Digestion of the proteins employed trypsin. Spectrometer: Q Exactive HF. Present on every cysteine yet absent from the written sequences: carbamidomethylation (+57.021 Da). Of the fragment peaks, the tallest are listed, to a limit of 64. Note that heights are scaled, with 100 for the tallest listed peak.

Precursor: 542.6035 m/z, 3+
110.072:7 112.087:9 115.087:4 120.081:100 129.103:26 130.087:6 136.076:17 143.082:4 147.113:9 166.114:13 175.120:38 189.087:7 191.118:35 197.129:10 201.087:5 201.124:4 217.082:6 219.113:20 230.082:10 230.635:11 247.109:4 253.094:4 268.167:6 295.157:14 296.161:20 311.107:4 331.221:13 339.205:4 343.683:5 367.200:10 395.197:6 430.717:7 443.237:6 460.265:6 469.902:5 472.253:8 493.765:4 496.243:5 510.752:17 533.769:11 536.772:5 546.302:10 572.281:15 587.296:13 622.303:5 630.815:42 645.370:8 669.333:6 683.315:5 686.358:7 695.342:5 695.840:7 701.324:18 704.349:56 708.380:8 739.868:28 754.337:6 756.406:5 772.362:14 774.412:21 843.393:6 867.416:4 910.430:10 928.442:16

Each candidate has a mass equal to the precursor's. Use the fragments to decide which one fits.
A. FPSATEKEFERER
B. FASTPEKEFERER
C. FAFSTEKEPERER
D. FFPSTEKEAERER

Answer C: FAFSTEKEPERER.

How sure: confident
Peak assignments: 112.09 [immonium R-NH3], 120.08 [immonium F], 175.12 [y1+], 189.09 [int ST], 191.12 [a2+], 219.11 [b2+], 230.64 [y3++], 295.16 [y4++], 343.68 [y5++], 443.24 [y3-NH3+], 460.27 [y3+], 469.90 [y11+++], 472.25 [y7++], 536.77 [y8++], 572.28 [y4-NH3+], 587.30 [y9++], 622.30 [y10-NH3++], 630.82 [y10++], 669.33 [y5-NH3+], 686.36 [y5+], 695.34 [y11-H2O++], 695.84 [y11-NH3++], 704.35 [y11++], 739.87 [y12++]